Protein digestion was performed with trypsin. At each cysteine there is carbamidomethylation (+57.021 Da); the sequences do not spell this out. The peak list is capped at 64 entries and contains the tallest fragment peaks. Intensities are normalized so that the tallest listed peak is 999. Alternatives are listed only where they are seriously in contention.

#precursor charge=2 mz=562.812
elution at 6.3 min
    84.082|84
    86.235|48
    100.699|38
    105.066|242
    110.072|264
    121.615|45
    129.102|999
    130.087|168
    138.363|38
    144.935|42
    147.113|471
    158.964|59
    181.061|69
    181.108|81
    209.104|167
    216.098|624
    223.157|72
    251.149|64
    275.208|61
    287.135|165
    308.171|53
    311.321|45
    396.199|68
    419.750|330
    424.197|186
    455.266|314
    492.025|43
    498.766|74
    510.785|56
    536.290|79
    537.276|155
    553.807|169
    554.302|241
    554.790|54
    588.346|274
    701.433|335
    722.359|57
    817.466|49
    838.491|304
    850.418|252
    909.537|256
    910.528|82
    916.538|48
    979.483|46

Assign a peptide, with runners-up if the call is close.
SQAHINAGAKK, 99%

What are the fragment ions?
- y1, 147.11
- y2, 275.21
- y6, 588.35
- y7, 701.43
- y8, 838.49
- y8^2+, 419.75
- y9, 909.54
- y9^2+, 455.27
- b2, 216.10
- b3, 287.14
- b4, 424.20
- b5, 537.28
- b7, 722.36
- b9, 850.42
- y1-H2O, 129.10
- y1-NH3, 130.09
- y10-NH3^2+, 510.79
- a4, 396.20
- p-H2O^2+, 553.81
- p-NH3^2+, 554.30
- internal-AH-CO, 181.11
- internal-AH, 209.10
- internal-HI-CO, 223.16
- internal-HI, 251.15
- immonium K-NH3, 84.08
- immonium H, 110.07

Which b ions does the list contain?
b2, b3, b4, b5, b7 and b9.

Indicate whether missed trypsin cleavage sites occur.
Cleavage did not occur after K10; the total is 1.

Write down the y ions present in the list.
y1, y2, y6, y7, y8 and y9.

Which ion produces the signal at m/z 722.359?
m/z 722.359 is labelled b7, which refers to the first 7 residues (SQAHINA), charge 1+.